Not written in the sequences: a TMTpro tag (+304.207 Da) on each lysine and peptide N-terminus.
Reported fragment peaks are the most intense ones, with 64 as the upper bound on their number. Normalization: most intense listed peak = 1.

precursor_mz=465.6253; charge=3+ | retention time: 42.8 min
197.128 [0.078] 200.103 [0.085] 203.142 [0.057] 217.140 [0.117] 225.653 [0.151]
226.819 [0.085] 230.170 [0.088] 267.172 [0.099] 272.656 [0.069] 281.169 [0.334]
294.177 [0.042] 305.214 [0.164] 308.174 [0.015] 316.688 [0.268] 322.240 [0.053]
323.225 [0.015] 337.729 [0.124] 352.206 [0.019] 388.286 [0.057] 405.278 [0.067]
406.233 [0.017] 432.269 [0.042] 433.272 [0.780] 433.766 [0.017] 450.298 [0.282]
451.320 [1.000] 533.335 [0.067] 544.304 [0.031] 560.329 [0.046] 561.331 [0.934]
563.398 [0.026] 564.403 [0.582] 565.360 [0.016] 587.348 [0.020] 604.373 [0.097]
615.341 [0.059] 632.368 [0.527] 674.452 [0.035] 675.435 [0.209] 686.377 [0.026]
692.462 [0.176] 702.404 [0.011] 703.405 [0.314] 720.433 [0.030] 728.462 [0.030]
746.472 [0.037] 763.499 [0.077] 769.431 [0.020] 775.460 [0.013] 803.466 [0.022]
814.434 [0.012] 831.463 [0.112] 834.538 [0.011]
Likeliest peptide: QQAAQLK
How sure: confident, 99%
Modifications: only the fixed ones
Theoretical neutral mass: 1393.8538 Da
Intensity explained: 71%
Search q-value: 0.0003
Order not fixed by the main ion series: none
Fragment assignments: 200.103 -> int(QA), 305.214 -> cleaved tag, 405.278 -> a(1), 433.272 -> b(1), 451.320 -> y(1), 533.335 -> a(2), 544.304 -> b(2)-NH3, 561.331 -> b(2), 564.403 -> y(2), 604.373 -> a(3), 615.341 -> b(3)-NH3, 632.368 -> b(3), 674.452 -> y(3)-H2O, 675.435 -> y(3)-NH3, 686.377 -> b(4)-NH3, 692.462 -> y(3), 703.405 -> b(4), 746.472 -> y(4)-NH3, 763.499 -> y(4), 803.466 -> a(5), 814.434 -> b(5)-NH3, 831.463 -> b(5), 834.538 -> y(5)

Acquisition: Enzymatic digestion was performed using trypsin. The measurements were made on Orbitrap Fusion Lumos.